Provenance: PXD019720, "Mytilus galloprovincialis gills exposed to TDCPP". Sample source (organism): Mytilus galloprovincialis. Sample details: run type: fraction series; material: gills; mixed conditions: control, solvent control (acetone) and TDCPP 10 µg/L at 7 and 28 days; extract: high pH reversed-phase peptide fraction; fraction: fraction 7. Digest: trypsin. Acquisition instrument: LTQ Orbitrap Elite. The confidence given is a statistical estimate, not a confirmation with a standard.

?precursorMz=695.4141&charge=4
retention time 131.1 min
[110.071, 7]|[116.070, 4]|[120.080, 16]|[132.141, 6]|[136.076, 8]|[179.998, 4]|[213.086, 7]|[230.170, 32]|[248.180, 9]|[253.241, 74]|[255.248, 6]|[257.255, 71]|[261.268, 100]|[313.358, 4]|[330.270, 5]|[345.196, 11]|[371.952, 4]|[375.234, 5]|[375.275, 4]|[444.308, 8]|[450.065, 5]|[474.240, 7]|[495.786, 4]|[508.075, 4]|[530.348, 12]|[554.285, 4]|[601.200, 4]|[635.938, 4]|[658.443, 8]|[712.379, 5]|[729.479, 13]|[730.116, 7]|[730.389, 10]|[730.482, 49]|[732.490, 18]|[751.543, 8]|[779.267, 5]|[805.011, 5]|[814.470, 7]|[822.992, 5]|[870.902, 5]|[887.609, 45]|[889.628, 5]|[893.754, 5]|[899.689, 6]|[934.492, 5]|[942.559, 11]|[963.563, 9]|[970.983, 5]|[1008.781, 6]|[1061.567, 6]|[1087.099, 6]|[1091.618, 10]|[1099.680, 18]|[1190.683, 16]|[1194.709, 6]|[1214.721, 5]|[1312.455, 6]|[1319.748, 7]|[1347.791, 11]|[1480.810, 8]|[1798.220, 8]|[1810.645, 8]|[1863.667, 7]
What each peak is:
887.609: y4
444.308: y4++
1099.680: y6
1347.791: y8
345.196: b1
963.563: b4
1091.618: b5
1190.683: b6
120.080: immonium F
230.170: whole tag
Top candidate: [TMT6plex]-DK[TMT6plex]FNQVQITFPDPGK[TMT6plex]K[TMT6plex] [90%]
Modifications: a TMT 6/10/11-plex tag on the N-terminus, a TMT 6/10/11-plex tag on K2, a TMT 6/10/11-plex tag on K15 and a TMT 6/10/11-plex tag on K16 | Share of listed intensity explained: 22% | Cleavages seen: 7 of 15 | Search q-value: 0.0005 | Precursor neutral mass: 2777.627 Da